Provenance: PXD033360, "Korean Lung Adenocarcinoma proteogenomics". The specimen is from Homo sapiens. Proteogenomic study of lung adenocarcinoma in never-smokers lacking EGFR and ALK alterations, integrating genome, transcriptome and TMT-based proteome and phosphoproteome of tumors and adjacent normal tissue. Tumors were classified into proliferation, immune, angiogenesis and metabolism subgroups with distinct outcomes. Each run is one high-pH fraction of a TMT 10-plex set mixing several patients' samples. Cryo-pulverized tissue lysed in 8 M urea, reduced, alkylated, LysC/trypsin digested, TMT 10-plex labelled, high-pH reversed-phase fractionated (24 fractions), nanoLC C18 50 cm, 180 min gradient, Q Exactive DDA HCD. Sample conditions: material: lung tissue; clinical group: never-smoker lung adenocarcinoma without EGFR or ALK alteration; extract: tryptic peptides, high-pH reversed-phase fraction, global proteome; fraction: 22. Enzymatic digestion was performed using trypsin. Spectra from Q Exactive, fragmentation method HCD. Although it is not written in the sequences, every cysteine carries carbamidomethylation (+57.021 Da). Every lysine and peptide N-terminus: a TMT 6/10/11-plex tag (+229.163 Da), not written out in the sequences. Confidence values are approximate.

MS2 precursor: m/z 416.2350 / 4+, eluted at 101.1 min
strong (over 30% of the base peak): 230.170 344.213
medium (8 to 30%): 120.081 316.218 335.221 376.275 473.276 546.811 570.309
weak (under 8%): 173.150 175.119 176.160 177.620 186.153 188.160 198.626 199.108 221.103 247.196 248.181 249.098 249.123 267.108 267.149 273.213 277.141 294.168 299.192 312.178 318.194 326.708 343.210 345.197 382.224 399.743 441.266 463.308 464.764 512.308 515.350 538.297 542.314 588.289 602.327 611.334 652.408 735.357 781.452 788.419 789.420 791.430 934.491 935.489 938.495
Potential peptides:
#1 NPEFFEHRK (high)
Modified residues: only the fixed ones | Explained intensity: 78% | Backbone bonds with an ion: 7 of 8 | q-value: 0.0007 | Protein: Bifunctional 3'-phosphoadenosine 5'-phosphosulfate synthase 1 (PAPSS1, O43252) | Position in protein: 340-348
Marked peaks: immonium F = 120.081, tag ion = 230.170, internal EH-H2O = 249.098, internal EH = 267.108, internal HR = 294.168, a1 = 316.218, y3-NH3^2 = 326.708, y3^2 = 335.221, b1 = 344.213, y1 = 376.275, y4^2 = 399.743, b2 = 441.266, y5-NH3^2 = 464.764, y5^2 = 473.276, y2-NH3 = 515.350, y6-NH3^2 = 538.297, a3 = 542.314, y6^2 = 546.811, b3 = 570.309, y7-H2O^2 = 602.327, y7^2 = 611.334, y3-NH3 = 652.408, y4-NH3 = 781.452